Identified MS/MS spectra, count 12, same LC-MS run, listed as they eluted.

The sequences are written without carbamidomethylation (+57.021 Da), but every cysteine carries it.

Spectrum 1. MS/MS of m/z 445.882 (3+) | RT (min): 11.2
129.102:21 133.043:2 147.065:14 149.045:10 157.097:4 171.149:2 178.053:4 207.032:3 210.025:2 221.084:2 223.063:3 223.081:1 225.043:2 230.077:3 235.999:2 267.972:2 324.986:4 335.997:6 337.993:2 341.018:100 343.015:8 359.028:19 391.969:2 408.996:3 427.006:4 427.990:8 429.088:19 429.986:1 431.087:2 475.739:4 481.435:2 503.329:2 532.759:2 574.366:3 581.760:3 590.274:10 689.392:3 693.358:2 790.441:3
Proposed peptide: GVDNCTDASLRK
Confidence: 99%
Modified residues: only the fixed ones; Cleavages seen: 7 of 11; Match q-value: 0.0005
Interpreted peaks:
y4	503.329
y5	574.366
y6	689.392
y7	790.441
y8^2	475.739
y9^2	532.759
y10^2	590.274
b2	157.097
y10-NH3^2	581.760
a2	129.102
Imm-C(cam)	133.043

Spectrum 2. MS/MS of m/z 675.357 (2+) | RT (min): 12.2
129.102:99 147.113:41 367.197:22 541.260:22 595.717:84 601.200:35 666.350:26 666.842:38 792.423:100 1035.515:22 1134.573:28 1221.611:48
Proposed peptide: KSVDQPVQTGYK
Confidence: 99%
Modified residues: none; Cleavages seen: 6 of 11; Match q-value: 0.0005
Interpreted peaks:
y1	147.113
y3	367.197
y7	792.423
y9	1035.515
y10	1134.573
y11	1221.611
y1-H2O	129.102
b5-NH3	541.260
p-H2O^2	666.350
p-NH3^2	666.842

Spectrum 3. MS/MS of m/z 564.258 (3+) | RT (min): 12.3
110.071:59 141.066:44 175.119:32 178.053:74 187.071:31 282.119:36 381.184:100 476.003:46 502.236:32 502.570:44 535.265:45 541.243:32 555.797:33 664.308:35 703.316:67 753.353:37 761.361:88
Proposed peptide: ADVGSHPEHPEICSR
Confidence: 90%
Modified residues: only the fixed ones; Cleavages seen: 6 of 14; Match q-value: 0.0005
Interpreted peaks:
y1	175.119
y4	535.265
y6	761.361
y6^2	381.184
y12^2	703.316
y13^3	502.236
b2	187.071
b7	664.308
int GSH	282.119
Imm-H	110.071
y13^3 isotope	502.570

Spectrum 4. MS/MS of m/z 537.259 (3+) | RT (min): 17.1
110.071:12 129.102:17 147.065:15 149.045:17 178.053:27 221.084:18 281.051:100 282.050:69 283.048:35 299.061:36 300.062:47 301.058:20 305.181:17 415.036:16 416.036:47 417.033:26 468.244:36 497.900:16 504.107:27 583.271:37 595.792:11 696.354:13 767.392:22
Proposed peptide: NGTFHSAQALDYGTK
Confidence: 90%
Modified residues: none; Cleavages seen: 6 of 14; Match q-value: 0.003
Interpreted peaks:
y3	305.181
y4	468.244
y5	583.271
y6	696.354
y7	767.392
y11^2	595.792
y1-H2O	129.102
Imm-H	110.071

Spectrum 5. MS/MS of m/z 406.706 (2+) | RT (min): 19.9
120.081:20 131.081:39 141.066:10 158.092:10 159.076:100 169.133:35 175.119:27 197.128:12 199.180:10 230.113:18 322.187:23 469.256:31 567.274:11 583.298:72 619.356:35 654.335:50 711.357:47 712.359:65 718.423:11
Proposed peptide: TGANFFR
Confidence: 99%
Modified residues: none; Cleavages seen: 6 of 6; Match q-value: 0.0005
Interpreted peaks:
y1	175.119
y2	322.187
y3	469.256
y4	583.298
y5	654.335
y6	711.357
b2	159.076
b3	230.113
y1-NH3	158.092
b2-H2O	141.066
a2	131.081
Imm-F	120.081

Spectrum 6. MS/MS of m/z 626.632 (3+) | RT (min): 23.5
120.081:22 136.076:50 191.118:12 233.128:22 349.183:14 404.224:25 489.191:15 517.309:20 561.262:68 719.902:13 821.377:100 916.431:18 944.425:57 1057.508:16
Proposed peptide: YREFYGQLPYPDSSR
Confidence: 90%
Modified residues: none; Cleavages seen: 4 of 14; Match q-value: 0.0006
Interpreted peaks:
y3	349.183
y5	561.262
y7	821.377
b7	944.425
b8	1057.508
a7	916.431
Imm-F	120.081
Imm-Y	136.076

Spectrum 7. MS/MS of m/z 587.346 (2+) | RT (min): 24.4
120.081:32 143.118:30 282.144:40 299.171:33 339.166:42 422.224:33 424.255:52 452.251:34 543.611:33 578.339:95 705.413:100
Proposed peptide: QGLGIAIVSTSK
Confidence: 90%
Modified residues: none; Cleavages seen: 3 of 11; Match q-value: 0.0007
Interpreted peaks:
y4	422.224
y7	705.413
b3	299.171
b3-NH3	282.144
b4-NH3	339.166
b5-NH3	452.251
p-H2O^2	578.339

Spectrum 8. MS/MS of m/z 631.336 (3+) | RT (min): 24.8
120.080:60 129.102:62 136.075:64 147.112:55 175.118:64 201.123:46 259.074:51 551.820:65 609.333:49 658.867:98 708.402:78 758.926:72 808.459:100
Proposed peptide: EM(+15.99)VTVVDRPAIEYVVR
Confidence: 90%
Modified residues: oxidation on M2; Cleavages seen: 7 of 15; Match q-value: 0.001
Interpreted peaks:
y1	175.118
y9^2	551.820
y10^2	609.333
y11^2	658.867
y12^2	708.402
y13^2	758.926
y14^2	808.459
b2-H2O	259.074
int VT	201.123
Imm-Y	136.075

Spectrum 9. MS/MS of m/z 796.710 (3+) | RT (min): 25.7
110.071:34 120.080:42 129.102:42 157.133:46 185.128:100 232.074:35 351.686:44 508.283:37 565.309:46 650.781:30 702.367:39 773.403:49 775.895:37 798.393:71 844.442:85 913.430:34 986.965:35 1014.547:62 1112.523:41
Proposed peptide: LAACFM(+15.99)ESM(+15.99)STLGIAAHGYGIR
Confidence: 90%
Modified residues: oxidation on M6 and oxidation on M9; Cleavages seen: 9 of 21; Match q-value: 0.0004
Interpreted peaks:
y4	508.283
y5	565.309
y6	702.367
y6^2	351.686
y7	773.403
y8	844.442
y10	1014.547
y17^2	913.430
y18^2	986.965
b2	185.128
a2	157.133
int AC	232.074
Imm-H	110.071
Imm-F	120.080

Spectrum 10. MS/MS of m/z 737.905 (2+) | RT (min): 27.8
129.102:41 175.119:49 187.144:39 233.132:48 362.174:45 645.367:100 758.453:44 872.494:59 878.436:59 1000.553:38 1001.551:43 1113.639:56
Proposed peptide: TIM(+15.99)LQNIAANITR
Confidence: 99%
Modified residues: oxidation on M3; Cleavages seen: 6 of 12; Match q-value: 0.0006
Interpreted peaks:
y1	175.119
y6	645.367
y7	758.453
y8	872.494
y9	1000.553
y10	1113.639
b3	362.174
a2	187.144
y9 isotope	1001.551

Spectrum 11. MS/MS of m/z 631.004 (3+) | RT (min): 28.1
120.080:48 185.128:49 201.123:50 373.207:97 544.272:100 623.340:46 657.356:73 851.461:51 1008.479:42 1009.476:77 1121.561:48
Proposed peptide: FYRPTEVDLLLGNPEK
Confidence: 90%
Modified residues: none; Cleavages seen: 5 of 15; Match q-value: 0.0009
Interpreted peaks:
y3	373.207
y5	544.272
y6	657.356
b8	1008.479
b9	1121.561
Imm-F	120.080

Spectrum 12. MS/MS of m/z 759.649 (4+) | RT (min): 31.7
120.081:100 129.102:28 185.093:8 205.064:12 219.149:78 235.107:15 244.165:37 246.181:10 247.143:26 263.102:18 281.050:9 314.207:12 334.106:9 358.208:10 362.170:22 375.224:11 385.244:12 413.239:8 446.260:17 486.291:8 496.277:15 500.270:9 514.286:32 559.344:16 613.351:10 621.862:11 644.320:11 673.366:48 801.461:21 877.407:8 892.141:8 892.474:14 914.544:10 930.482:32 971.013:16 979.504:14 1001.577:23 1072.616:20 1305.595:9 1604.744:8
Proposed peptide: VFDFDETIRPETTLEGLASLKPAFNPK
Confidence: 90%
Modified residues: none; Cleavages seen: 11 of 26; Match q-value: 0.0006
Interpreted peaks:
y2	244.165
y3	358.208
y6	673.366
y7	801.461
y8	914.544
y9	1001.577
y10	1072.616
y12^2	621.862
y24^3	892.141
y25^3	930.482
y26^3	979.504
b2	247.143
b3	362.170
y1-H2O	129.102
y12-NH3^2	613.351
a2	219.149
int FD-CO	235.107
int FD	263.102
int LASL	385.244
int LEGL	413.239
Imm-F	120.081
y24^3 isotope	892.474

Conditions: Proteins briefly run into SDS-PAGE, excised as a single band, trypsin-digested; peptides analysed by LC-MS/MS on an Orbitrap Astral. Enzymatic digestion was performed using trypsin. Data acquired on Orbitrap Astral.